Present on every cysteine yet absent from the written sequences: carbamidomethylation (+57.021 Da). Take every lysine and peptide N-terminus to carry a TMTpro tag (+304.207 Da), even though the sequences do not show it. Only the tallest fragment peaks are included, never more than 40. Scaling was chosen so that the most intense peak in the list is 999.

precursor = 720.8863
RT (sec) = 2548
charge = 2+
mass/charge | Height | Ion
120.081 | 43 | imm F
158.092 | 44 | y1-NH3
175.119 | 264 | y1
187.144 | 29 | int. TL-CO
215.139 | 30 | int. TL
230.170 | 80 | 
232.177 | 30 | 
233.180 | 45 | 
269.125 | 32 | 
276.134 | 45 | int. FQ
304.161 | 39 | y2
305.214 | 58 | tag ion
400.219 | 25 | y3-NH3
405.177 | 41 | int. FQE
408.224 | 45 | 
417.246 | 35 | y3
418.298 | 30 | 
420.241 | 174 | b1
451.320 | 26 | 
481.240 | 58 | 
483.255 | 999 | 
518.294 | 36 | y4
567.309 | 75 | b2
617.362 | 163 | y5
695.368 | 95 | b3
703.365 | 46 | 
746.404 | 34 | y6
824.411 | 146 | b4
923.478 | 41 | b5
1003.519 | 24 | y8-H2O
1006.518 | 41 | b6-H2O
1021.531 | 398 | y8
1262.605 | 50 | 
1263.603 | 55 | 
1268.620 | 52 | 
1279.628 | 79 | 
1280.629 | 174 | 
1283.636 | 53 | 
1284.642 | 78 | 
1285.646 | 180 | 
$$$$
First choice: DFQEVTLER - 99%
PTMs: only the fixed ones
Error: -0.0 ppm
Intensity explained: 47%
Cleavages seen: 8 of 8

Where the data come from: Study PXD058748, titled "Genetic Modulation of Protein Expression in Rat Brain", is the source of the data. The sample under study is from Rattus norvegicus. Sample details: material: whole brain. The digesting enzyme was trypsin. MS/MS on Orbitrap Fusion, fragmentation by HCD.